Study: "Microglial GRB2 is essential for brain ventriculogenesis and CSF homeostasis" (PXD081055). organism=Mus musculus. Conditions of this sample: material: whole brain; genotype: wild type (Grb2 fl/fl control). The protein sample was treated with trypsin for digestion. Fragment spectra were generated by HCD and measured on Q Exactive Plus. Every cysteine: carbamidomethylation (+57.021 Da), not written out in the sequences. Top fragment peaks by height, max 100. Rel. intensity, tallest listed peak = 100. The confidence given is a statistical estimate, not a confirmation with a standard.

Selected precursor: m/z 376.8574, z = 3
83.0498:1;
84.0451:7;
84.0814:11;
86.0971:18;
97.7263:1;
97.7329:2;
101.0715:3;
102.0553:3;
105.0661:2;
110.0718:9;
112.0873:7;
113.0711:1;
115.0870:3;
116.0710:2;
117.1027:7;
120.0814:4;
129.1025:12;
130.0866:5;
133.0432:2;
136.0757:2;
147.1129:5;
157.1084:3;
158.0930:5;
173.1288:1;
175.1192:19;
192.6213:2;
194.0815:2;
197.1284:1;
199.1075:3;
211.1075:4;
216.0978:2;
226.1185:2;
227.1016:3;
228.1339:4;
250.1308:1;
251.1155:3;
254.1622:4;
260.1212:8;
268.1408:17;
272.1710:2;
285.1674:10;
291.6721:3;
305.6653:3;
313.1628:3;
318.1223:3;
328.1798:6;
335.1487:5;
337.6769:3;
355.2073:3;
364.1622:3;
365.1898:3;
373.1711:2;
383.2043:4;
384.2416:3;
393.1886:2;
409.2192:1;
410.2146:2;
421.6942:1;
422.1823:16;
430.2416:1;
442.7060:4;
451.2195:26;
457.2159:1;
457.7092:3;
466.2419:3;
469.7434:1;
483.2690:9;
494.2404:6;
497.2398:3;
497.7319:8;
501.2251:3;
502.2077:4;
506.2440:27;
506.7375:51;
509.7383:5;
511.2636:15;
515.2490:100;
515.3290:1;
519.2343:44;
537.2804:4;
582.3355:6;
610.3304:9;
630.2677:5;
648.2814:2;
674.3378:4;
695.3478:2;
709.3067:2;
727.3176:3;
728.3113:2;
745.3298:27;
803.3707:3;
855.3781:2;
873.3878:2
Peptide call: VQRPEPSCR (prob. 99%)
Backbone bonds with an ion: 8 of 8
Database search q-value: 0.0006
Organism: Mus musculus
Measured neutral mass: 1127.550 Da
Order not shown by the fragments: none
Peaks accounted for:
84.0451: E-H2O immonium
101.0715: Q immonium
102.0553: E immonium
112.0873: R-NH3 immonium
133.0432: C(cam) immonium
157.1084: y1-H2O
158.0930: y1-NH3
175.1192: y1
192.6213: b3++
199.1075: PE-CO internal
211.1075: b2-NH3
227.1016: PE internal
228.1339: b2
251.1155: y4-H2O++
254.1622: RP internal
260.1212: y4++
285.1674: QR internal
318.1223: y2-NH3
335.1487: y2
364.1622: y6-H2O++
373.1711: y6++
383.2043: RPE internal
422.1823: y3
442.7060: y7-NH3++
451.2195: y7++
501.2251: y4-H2O
502.2077: y4-NH3
506.2440: y8-H2O++
506.7375: y8-NH3++
511.2636: QRPE internal
515.2490: y8++
519.2343: y4
582.3355: a5
610.3304: b5
630.2677: y5-H2O
648.2814: y5
727.3176: y6-H2O
745.3298: y6